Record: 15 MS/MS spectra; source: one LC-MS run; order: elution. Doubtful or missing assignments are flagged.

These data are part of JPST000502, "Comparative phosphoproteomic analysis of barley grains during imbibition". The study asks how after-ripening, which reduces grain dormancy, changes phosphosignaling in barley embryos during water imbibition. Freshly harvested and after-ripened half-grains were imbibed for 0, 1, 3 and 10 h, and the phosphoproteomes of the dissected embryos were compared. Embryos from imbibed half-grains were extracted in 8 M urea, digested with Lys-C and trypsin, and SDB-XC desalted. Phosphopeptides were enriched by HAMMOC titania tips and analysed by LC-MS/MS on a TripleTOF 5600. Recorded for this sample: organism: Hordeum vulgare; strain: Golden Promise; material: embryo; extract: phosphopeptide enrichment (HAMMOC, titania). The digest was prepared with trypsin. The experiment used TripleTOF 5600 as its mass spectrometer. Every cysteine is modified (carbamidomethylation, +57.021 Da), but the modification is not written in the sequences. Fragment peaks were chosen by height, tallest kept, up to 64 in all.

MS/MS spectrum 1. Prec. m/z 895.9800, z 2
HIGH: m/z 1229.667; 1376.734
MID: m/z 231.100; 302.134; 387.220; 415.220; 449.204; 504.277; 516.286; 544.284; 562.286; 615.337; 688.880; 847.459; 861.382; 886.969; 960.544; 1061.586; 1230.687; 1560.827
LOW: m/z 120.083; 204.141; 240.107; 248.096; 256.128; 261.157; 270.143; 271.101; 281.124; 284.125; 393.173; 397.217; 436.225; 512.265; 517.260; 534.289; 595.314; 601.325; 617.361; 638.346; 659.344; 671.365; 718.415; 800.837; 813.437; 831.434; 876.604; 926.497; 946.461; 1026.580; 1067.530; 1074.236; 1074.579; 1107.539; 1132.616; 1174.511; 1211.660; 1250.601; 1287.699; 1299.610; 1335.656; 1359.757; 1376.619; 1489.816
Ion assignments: 1229.667 -> y(12)+ | 1376.734 -> y(13)+ | 302.134 -> b(3)+ | 415.220 -> b(4)+ | 562.286 -> b(5)+ | 231.100 -> b(2)+ | 847.459 -> y(8)+ | 688.880 -> y(13)++ | 1061.586 -> y(10)+ | 960.544 -> y(9)+ | 886.969 -> precursor-H2O++ | 504.277 -> y(5)+ | 544.284 -> b(5)-H2O+ | 615.337 -> y(12)++ | 1211.660 -> y(12)-H2O+ | 1132.616 -> y(11)+ | 1489.816 -> y(14)+ | 718.415 -> y(7)+ | 120.083 -> imm F | 926.497 -> b(9)-H2O+ | 270.143 -> int PAT | 659.344 -> b(6)+ | 831.434 -> b(8)+ | 284.125 -> b(3)-H2O+ | 617.361 -> y(6)+ | 1287.699 -> b(12)+
Possible sequences:
* TEAIFPATLETISNVGK	confident, 99%

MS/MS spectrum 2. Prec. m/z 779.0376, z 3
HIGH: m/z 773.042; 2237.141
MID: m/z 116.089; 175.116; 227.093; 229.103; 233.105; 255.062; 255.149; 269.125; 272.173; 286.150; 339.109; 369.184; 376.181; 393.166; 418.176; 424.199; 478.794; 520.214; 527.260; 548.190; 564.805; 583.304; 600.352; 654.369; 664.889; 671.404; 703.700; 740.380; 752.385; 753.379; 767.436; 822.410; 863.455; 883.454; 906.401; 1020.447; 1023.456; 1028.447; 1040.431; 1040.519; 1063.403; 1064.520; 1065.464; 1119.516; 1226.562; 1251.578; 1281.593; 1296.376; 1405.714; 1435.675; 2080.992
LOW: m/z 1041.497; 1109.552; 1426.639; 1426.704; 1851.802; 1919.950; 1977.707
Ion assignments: 773.042 -> precursor-H2O+++ | 753.379 -> b(7)+ | 600.352 -> y(5)+ | 654.369 -> y(6)-NH3+ | 272.173 -> y(2)+ | 478.794 -> y(9)++ | 564.805 -> y(11)++ | 822.410 -> b(8)-H2O+ | 671.404 -> y(6)+ | 863.455 -> y(18)-H3PO4++ | 175.116 -> y(1)+ | 255.149 -> y(2)-NH3+ | 269.125 -> b(2)-NH3+ | 286.150 -> b(2)+ | 1023.456 -> b(10)-NH3+ | 1040.519 -> b(10)+ | 1281.593 -> b(13)-H3PO4+
Possible sequences:
* ERPEAAVSAES[+79.9663]GDTALAATRPR	possible, 45%
* ERPEAAVS[+79.9663]AESGDTALAATRPR	possible, 40%
Too few site-determining ions to place the modification firmly.

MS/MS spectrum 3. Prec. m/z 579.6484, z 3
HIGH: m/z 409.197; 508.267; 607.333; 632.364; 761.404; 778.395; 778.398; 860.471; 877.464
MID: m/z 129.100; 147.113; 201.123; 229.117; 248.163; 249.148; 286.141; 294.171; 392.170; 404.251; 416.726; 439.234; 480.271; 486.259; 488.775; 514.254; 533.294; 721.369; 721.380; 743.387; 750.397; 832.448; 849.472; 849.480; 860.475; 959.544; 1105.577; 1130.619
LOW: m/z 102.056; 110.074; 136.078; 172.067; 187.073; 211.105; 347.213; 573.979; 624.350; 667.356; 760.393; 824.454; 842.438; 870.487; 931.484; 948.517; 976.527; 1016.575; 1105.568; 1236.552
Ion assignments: 860.471 -> y(8)+ | 778.395 -> b(7)+ | 761.404 -> y(7)+ | 409.197 -> b(3)+ | 877.464 -> b(8)+ | 508.267 -> b(4)+ | 632.364 -> y(6)+ | 607.333 -> b(5)+ | 849.472 -> a(8)+ | 533.294 -> y(5)+ | 229.117 -> int VE | 404.251 -> y(4)+ | 248.163 -> y(2)+ | 286.141 -> int VEG | 721.369 -> b(6)+ | 439.234 -> b(8)++ | 201.123 -> int VT | 743.387 -> y(7)-H2O+ | 1105.577 -> b(10)+ | 480.271 -> y(9)++ | 488.775 -> b(9)++ | 294.171 -> b(2)+ | 1130.619 -> y(11)+ | 392.170 -> b(3)-NH3+ | 147.113 -> y(1)+ | 959.544 -> y(9)+ | 976.527 -> b(9)+ | 1016.575 -> y(10)+ | 110.074 -> imm H | 102.056 -> imm E | 187.073 -> int EG | 760.393 -> b(7)-H2O+ | 573.979 -> precursor-NH3+++ | 667.356 -> b(12)++
Possible sequences:
* RHDVVNGVVEVEGVTK	confident, 99%

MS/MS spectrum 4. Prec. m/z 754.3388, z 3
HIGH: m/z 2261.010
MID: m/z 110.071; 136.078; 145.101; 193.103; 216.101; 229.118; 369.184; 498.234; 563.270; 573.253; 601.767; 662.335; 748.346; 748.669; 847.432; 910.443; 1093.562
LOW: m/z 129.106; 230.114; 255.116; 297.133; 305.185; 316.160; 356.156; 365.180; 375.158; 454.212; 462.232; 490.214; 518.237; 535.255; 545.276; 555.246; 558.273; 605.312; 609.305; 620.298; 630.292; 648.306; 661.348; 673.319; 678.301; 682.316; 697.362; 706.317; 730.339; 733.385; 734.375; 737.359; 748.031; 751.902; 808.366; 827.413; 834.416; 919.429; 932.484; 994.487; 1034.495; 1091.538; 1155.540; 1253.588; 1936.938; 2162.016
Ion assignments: 2261.010 -> precursor+ | 110.071 -> imm H | 910.443 -> b(8)-H3PO4+ | 748.346 -> precursor-H2O+++ | 662.335 -> y(7)+ | 563.270 -> y(6)+ | 748.669 -> precursor-NH3+++ | 229.118 -> b(2)+ | 847.432 -> y(9)+ | 730.339 -> y(15)-H3PO4++ | 1253.588 -> y(13)+ | 678.301 -> y(19)+++ | 305.185 -> y(3)+ | 733.385 -> y(8)+ | 545.276 -> y(6)-H2O+
Possible sequences:
* LDFSQLHS[+79.9663]PDGHNAVGSNTGK	probable, 90%

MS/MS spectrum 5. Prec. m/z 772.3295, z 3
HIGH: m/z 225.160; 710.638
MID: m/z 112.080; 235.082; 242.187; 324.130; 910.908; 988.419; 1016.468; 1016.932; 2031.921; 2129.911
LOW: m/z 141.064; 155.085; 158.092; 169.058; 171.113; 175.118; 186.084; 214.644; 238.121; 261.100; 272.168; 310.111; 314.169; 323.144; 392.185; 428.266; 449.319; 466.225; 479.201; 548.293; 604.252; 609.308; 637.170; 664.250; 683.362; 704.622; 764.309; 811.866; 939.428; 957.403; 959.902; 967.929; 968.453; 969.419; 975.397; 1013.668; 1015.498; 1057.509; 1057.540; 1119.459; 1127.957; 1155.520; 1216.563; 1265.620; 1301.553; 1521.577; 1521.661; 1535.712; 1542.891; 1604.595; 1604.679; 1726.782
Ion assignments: 710.638 -> y(19)+++ | 1016.932 -> y(18)++ | 2129.911 -> y(19)+ | 2031.921 -> y(19)-H3PO4+ | 988.419 -> y(17)++ | 1016.468 -> y(19)-H3PO4++ | 910.908 -> y(16)-H3PO4++ | 959.902 -> y(16)++ | 186.084 -> b(2)+ | 969.419 -> y(8)+ | 175.118 -> y(1)+ | 939.428 -> y(17)-H3PO4++ | 967.929 -> y(18)-H3PO4++ | 428.266 -> y(3)+ | 764.309 -> y(6)-NH3+ | 1535.712 -> y(13)-H3PO4+ | 214.644 -> y(3)++ | 683.362 -> y(6)-H3PO4+ | 811.866 -> y(14)-H3PO4++ | 1057.509 -> y(9)-H3PO4+ | 158.092 -> a(2)+ | 169.058 -> b(2)-NH3+
Possible sequences:
* ANPGGPTSSEFDWSTGDT[+79.9663]PRR	probable, 95%

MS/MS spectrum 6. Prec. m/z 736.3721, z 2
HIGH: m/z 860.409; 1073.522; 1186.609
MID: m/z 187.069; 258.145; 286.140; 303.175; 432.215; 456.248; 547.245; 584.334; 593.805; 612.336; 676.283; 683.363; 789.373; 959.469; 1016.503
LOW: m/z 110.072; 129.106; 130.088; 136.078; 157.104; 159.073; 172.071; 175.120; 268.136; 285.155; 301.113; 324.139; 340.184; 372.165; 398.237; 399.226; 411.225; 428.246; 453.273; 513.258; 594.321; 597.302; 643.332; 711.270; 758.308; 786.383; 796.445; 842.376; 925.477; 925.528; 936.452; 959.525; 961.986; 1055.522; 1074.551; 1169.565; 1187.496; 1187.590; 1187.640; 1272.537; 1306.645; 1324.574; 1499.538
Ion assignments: 1073.522 -> y(10)+ | 860.409 -> y(7)+ | 1186.609 -> y(11)+ | 789.373 -> y(6)+ | 1016.503 -> y(9)+ | 286.140 -> b(3)+ | 676.283 -> y(5)+ | 547.245 -> y(4)+ | 612.336 -> b(7)+ | 683.363 -> b(8)+ | 432.215 -> y(3)+ | 593.805 -> y(11)++ | 303.175 -> y(2)+ | 959.469 -> y(8)+ | 258.145 -> a(3)+ | 187.069 -> b(2)+ | 584.334 -> a(7)+ | 456.248 -> b(5)+ | 796.445 -> b(9)+ | 399.226 -> b(4)+ | 594.321 -> b(7)-H2O+ | 513.258 -> b(6)+ | 175.120 -> y(1)+ | 643.332 -> y(12)++ | 1169.565 -> b(12)+ | 285.155 -> int GGVA | 428.246 -> a(5)+ | 1055.522 -> y(10)-H2O+
Possible sequences:
* DAVLGGVALEDEQR	confident, 99%

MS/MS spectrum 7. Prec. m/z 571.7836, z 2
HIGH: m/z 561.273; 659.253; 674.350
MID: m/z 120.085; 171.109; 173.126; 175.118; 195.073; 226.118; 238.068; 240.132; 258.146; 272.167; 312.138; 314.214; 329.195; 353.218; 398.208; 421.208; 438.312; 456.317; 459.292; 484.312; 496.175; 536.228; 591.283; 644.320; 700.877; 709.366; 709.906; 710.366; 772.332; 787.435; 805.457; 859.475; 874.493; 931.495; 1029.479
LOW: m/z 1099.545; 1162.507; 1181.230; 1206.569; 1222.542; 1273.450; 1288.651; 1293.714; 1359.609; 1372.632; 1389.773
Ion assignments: 561.273 -> y(5)-H3PO4+ | 674.350 -> y(6)-H3PO4+ | 659.253 -> y(5)+ | 772.332 -> y(6)+ | 931.495 -> y(9)-H3PO4+ | 329.195 -> y(3)+ | 240.132 -> b(3)-H2O+ | 258.146 -> b(3)+ | 1029.479 -> y(9)+ | 353.218 -> b(4)-H2O+ | 175.118 -> y(1)+ | 398.208 -> y(4)-H3PO4+ | 456.317 -> a(5)+ | 484.312 -> b(5)+ | 787.435 -> y(7)-H3PO4+ | 874.493 -> y(8)-H3PO4+
Possible sequences:
* LGSLLYS[+79.9663]PGR	confident, 99%

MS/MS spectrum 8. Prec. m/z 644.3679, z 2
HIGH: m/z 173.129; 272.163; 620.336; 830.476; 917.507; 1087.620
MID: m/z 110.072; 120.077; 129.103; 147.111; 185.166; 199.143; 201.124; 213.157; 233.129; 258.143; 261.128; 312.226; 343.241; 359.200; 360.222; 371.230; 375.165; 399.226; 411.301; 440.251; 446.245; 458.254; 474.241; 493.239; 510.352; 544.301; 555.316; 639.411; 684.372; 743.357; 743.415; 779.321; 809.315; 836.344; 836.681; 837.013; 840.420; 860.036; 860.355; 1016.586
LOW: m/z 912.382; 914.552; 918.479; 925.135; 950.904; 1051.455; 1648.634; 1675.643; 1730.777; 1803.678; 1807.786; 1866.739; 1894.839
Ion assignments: 830.476 -> y(7)+ | 917.507 -> y(8)+ | 272.163 -> b(3)+ | 620.336 -> y(5)+ | 173.129 -> a(2)+ | 1087.620 -> y(10)+ | 201.124 -> b(2)+ | 375.165 -> int PYN | 458.254 -> b(5)+ | 371.230 -> b(4)+ | 1016.586 -> y(9)+ | 147.111 -> y(1)+ | 258.143 -> int AVS | 360.222 -> y(3)+ | 129.103 -> y(1)-H2O+ | 440.251 -> b(5)-H2O+ | 544.301 -> y(10)++ | 555.316 -> b(6)+ | 684.372 -> int PLPYNV
Possible sequences:
* SIAVSPLPYNVK	confident, 99%

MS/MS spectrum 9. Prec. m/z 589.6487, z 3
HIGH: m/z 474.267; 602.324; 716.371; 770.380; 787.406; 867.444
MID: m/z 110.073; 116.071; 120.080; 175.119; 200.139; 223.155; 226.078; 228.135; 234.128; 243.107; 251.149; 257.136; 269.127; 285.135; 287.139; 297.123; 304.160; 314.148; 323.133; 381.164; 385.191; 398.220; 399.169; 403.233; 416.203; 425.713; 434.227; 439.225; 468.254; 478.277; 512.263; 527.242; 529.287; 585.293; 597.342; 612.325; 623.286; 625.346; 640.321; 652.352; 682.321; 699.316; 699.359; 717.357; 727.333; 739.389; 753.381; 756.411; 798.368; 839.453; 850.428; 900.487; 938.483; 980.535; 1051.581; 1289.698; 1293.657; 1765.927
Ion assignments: 787.406 -> y(7)+ | 867.444 -> b(7)+ | 716.371 -> y(6)+ | 474.267 -> y(4)+ | 770.380 -> y(7)-NH3+ | 602.324 -> y(5)+ | 251.149 -> int IH | 403.233 -> y(3)+ | 739.389 -> b(6)+ | 980.535 -> b(8)+ | 228.135 -> b(2)+ | 200.139 -> a(2)+ | 900.487 -> y(8)+ | 314.148 -> int ANQ | 478.277 -> b(4)+ | 175.119 -> y(1)+ | 110.073 -> imm H | 285.135 -> int HF | 434.227 -> b(7)++ | 304.160 -> y(2)+ | 243.107 -> int NQ | 585.293 -> y(5)-NH3+ | 512.263 -> int IHFN | 398.220 -> int IHF | 1051.581 -> b(9)+ | 625.346 -> b(5)+ | 850.428 -> b(7)-NH3+ | 425.713 -> b(7)-NH3++ | 1293.657 -> b(11)+ | 120.080 -> imm F | 839.453 -> a(7)+ | 223.155 -> int IH-CO | 287.139 -> y(2)-NH3+
Possible sequences:
* NIIHFNQLANQAVER	confident, 99%

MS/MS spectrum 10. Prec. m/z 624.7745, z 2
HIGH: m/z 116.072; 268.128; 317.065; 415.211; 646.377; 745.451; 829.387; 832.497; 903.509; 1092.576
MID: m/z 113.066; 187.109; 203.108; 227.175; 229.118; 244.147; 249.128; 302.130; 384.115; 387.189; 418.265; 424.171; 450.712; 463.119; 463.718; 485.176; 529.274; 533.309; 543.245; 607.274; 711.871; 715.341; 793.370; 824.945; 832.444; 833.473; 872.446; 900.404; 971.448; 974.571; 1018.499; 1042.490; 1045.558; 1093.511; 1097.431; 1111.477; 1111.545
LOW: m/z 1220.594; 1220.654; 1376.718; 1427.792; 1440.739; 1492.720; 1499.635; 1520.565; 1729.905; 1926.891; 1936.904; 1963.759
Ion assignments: 415.211 -> b(4)+ | 116.072 -> y(1)+ | 384.115 -> y(3)+ | 302.130 -> b(3)+ | 387.189 -> y(4)-H3PO4+ | 187.109 -> b(2)+
Possible sequences:
* VSDLTFTTST[+79.9663]P	possible, 50%
* VSDLTFTTS[+79.9663]TP	unlikely, 30%
Too few site-determining ions to place the modification firmly.

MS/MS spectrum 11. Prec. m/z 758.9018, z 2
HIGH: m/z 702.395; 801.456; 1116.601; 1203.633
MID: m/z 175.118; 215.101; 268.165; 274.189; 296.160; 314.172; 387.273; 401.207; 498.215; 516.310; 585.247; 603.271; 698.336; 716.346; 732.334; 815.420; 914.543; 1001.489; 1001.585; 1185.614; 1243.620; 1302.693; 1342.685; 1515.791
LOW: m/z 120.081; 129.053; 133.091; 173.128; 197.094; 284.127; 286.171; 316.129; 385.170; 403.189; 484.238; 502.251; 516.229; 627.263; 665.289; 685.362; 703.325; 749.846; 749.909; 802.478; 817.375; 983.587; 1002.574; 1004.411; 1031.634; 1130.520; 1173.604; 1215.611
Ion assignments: 1203.633 -> y(10)+ | 702.395 -> y(5)+ | 801.456 -> y(6)+ | 1116.601 -> y(9)+ | 815.420 -> b(8)+ | 914.543 -> y(7)+ | 698.336 -> b(7)-H2O+ | 314.172 -> b(3)+ | 1001.585 -> y(8)+ | 516.310 -> y(4)+ | 1001.489 -> b(9)+ | 585.247 -> b(6)-H2O+ | 296.160 -> b(3)-H2O+ | 387.273 -> y(3)+ | 716.346 -> b(7)+ | 1185.614 -> y(10)-H2O+ | 1342.685 -> b(12)+ | 603.271 -> b(6)+ | 274.189 -> y(2)+ | 215.101 -> b(2)+ | 175.118 -> y(1)+ | 1243.620 -> b(11)+ | 401.207 -> b(4)+ | 498.215 -> b(5)-H2O+ | 1302.693 -> y(11)+ | 197.094 -> b(2)-H2O+ | 286.171 -> a(3)+ | 316.129 -> int WE | 1130.520 -> b(10)+ | 516.229 -> b(5)+ | 685.362 -> y(5)-NH3+ | 749.909 -> precursor-H2O++
Possible sequences:
* [+42.0106]-ATVSDSLVWELVR	confident, 99%

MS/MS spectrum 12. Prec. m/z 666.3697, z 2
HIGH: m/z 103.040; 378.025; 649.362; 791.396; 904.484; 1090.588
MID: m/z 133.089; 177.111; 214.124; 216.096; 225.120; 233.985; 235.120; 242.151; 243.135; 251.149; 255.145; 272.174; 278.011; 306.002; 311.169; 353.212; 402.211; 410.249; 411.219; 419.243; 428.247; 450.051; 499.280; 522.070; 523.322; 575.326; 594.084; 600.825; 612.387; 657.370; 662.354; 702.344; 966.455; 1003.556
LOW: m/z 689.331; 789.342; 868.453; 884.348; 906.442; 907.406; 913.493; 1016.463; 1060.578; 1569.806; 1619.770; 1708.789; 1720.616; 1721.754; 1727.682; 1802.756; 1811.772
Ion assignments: 1090.588 -> y(10)+ | 904.484 -> y(8)+ | 791.396 -> y(7)+ | 1003.556 -> y(9)+ | 242.151 -> b(2)+ | 272.174 -> y(2)+ | 662.354 -> y(6)+ | 243.135 -> int IE | 225.120 -> b(2)-NH3+ | 402.211 -> y(3)-NH3+ | 575.326 -> y(5)+ | 311.169 -> b(3)-H2O+ | 411.219 -> b(4)-NH3+ | 255.145 -> y(2)-NH3+ | 419.243 -> y(3)+ | 216.096 -> int QS | 600.825 -> y(11)-H2O++ | 523.322 -> b(5)-H2O+ | 657.370 -> precursor-H2O++ | 428.247 -> b(4)+ | 1060.578 -> b(10)+ | 913.493 -> b(9)+
Possible sequences:
* IQSVIESGVFPR	confident, 99%

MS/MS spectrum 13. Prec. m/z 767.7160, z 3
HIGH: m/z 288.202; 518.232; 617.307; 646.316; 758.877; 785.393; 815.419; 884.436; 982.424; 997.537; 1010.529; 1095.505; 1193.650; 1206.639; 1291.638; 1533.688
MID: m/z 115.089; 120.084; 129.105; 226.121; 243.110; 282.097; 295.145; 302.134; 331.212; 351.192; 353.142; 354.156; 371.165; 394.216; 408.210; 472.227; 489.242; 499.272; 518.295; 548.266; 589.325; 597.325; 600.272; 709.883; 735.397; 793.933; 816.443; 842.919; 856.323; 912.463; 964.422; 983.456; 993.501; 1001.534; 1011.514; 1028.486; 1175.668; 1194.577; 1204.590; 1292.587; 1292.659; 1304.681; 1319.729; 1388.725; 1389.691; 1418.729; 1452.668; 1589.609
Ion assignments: 1193.650 -> y(11)-H3PO4+ | 785.393 -> b(7)+ | 646.316 -> y(11)++ | 997.537 -> y(9)-H3PO4+ | 815.419 -> y(7)+ | 617.307 -> b(5)+ | 1291.638 -> y(11)+ | 758.877 -> y(13)++ | 1095.505 -> y(9)+ | 884.436 -> y(8)-H3PO4+ | 288.202 -> y(2)+ | 982.424 -> y(8)+ | 1206.639 -> b(11)+ | 793.933 -> y(15)-H3PO4++ | 408.210 -> y(7)++ | 589.325 -> y(5)+ | 518.295 -> y(4)+ | 597.325 -> y(11)-H3PO4++ | 842.919 -> y(15)++ | 709.883 -> y(13)-H3PO4++ | 1194.577 -> y(10)+ | 371.165 -> int QNQ | 472.227 -> b(4)-NH3+ | 499.272 -> y(9)-H3PO4++ | 548.266 -> y(9)++ | 243.110 -> int QN | 489.242 -> b(4)+ | 1388.725 -> b(13)-H3PO4+ | 600.272 -> b(5)-NH3+ | 964.422 -> y(8)-H2O+ | 302.134 -> int EAT | 1319.729 -> b(12)+
Possible sequences:
* FVQNQPAPQPVLS[+79.9663]PEATELR	confident, 99%

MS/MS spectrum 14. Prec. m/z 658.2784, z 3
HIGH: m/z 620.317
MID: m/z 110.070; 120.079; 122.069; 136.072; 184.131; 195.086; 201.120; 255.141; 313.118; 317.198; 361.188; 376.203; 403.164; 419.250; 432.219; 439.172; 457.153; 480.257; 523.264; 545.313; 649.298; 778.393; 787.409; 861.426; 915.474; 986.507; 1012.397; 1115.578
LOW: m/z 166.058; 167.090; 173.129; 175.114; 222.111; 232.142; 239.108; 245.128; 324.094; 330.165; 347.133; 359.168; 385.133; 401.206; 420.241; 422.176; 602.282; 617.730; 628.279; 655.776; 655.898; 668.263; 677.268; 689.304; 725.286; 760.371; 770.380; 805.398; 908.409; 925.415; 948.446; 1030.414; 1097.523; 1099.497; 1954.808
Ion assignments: 620.317 -> y(5)+ | 110.070 -> imm H | 778.393 -> y(7)+ | 120.079 -> imm F | 523.264 -> y(4)+ | 376.203 -> y(3)+ | 361.188 -> y(6)++ | 403.164 -> int M[+15.9949]GTP | 861.426 -> y(8)-CH4SO+ | 359.168 -> y(3)-NH3+ | 1099.497 -> y(10)+ | 925.415 -> y(8)+ | 628.279 -> b(13)-H3PO4++ | 668.263 -> b(13)-H2O++ | 677.268 -> b(13)++ | 324.094 -> b(3)+ | 245.128 -> int PF | 908.409 -> y(8)-NH3+ | 1030.414 -> b(10)-H2O+ | 617.730 -> b(12)-H2O++ | 760.371 -> y(7)-H2O+
Possible sequences:
* VGS[+79.9663]PTHTNSSM[+15.9949]GTPFSNR	likely, 80%
Further peaks fit a co-eluting peptide: SLEAQQNLAEGR/2 at m/z 658.33, with 232.142 -> y(2)+ | 401.206 -> b(4)+ | 432.219 -> y(4)+ | 787.409 -> y(7)+ | 915.474 -> y(8)+ | 986.507 -> y(9)+

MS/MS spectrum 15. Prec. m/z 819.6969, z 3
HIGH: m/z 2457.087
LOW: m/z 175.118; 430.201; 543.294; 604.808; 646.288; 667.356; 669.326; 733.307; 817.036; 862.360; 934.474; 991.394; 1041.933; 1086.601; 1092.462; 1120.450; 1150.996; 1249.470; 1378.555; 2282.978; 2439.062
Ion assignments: 2457.087 -> precursor+ | 991.394 -> b(9)+ | 862.360 -> b(8)+ | 1120.450 -> b(10)+ | 1249.470 -> b(11)+ | 1041.933 -> b(17)++ | 669.326 -> y(10)++ | 430.201 -> b(4)+ | 175.118 -> y(1)+ | 934.474 -> y(7)-NH3+ | 604.808 -> y(9)++ | 1150.996 -> y(19)++ | 1092.462 -> b(18)++ | 646.288 -> b(6)+ | 733.307 -> b(7)+ | 2282.978 -> b(19)+
Possible sequences:
* RGSESESEEEEEQQRYETVR	confident, 99%